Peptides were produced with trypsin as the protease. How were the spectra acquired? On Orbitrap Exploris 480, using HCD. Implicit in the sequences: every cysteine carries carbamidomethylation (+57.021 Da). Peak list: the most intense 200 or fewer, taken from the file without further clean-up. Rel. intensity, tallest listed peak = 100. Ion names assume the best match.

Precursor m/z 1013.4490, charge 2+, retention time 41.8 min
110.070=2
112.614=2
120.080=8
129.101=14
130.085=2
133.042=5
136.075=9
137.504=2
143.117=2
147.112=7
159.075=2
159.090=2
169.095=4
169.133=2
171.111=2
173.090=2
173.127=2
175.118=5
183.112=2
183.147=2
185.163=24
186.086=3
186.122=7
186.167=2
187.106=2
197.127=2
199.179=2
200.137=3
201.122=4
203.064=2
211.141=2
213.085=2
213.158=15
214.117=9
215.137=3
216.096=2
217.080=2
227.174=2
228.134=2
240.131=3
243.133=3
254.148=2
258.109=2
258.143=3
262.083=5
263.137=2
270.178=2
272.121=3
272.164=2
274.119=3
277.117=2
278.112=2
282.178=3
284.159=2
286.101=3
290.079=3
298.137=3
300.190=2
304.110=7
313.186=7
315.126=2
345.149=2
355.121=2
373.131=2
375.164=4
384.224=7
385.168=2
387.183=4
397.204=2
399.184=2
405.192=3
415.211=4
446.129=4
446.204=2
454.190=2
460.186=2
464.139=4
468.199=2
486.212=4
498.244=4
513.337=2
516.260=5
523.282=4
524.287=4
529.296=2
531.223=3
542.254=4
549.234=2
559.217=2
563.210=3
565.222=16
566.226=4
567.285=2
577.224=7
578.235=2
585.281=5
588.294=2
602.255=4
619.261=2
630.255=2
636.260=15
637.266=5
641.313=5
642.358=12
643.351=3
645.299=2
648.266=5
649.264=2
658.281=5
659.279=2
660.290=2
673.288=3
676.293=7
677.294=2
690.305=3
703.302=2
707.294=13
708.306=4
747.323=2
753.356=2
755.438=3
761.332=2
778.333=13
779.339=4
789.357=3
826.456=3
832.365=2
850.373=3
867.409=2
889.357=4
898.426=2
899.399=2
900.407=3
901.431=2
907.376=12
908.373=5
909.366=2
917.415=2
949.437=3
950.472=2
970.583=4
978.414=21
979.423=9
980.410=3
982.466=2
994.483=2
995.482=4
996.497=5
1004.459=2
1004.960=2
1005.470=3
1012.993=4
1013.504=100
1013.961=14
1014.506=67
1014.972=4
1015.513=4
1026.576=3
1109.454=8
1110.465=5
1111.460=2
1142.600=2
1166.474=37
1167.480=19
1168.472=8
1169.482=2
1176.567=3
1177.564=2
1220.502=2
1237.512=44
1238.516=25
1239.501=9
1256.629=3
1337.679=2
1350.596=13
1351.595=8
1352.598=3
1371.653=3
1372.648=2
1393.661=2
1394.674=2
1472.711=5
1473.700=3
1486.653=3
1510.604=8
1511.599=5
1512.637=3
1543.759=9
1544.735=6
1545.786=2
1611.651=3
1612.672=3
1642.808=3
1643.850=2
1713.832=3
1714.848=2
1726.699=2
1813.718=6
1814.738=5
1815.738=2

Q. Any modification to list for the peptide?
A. No, there is none to report.

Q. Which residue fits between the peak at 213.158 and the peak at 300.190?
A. The gap is 87.032, which matches serine (S), residue mass 87.032.

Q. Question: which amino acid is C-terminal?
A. K, that is, lysine.

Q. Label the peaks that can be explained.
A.
129.101 → y1-H2O+
130.085 → y1-NH3+
133.042 → immonium C(cam)
147.112 → y1+
173.127 → int IS-CO
183.112 → int IS-H2O
185.163 → a2+
186.167 → a2+ isotope
201.122 → int IS
203.064 → int SD
213.158 → b2+
214.117 → int AAA
217.080 → int DT
258.143 → y2-H2O+
262.083 → int TC
272.121 → int AEA
274.119 → int CI
282.178 → b3-H2O+
286.101 → int SDT-H2O
290.079 → int CE
300.190 → b3+
304.110 → int SDT
375.164 → int TCI
387.183 → y3-H2O+
397.204 → b4-H2O+
405.192 → y3+
415.211 → b4+
446.204 → int TCIA
464.139 → int SDTC
498.244 → b5-H2O+
516.260 → b5+
565.222 → y4+
566.226 → y4+ isotope
619.261 → y12++
636.260 → y5+
637.266 → y5+ isotope
658.281 → b6-H2O+
659.279 → b6-H2O+ isotope
676.293 → b6+
677.294 → b6+ isotope
707.294 → y6+
778.333 → y7+
779.339 → y7+ isotope
889.357 → y8-H2O+
907.376 → y8+
908.373 → y8+ isotope
978.414 → y9+
979.423 → y9+ isotope
1109.454 → y10+
1110.465 → y10+ isotope
1111.460 → y10+ 2nd isotope
1166.474 → y11+
1167.480 → y11+ isotope
1220.502 → y12-NH3+
1237.512 → y12+
1238.516 → y12+ isotope
1350.596 → y13+
1351.595 → y13+ isotope
1352.598 → y13+ 2nd isotope
1510.604 → y14+
1511.599 → y14+ isotope
1611.651 → y15+
1726.699 → y16+
1813.718 → y17+

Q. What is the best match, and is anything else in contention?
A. VISDTCIAGMAEAAACEEK - 99%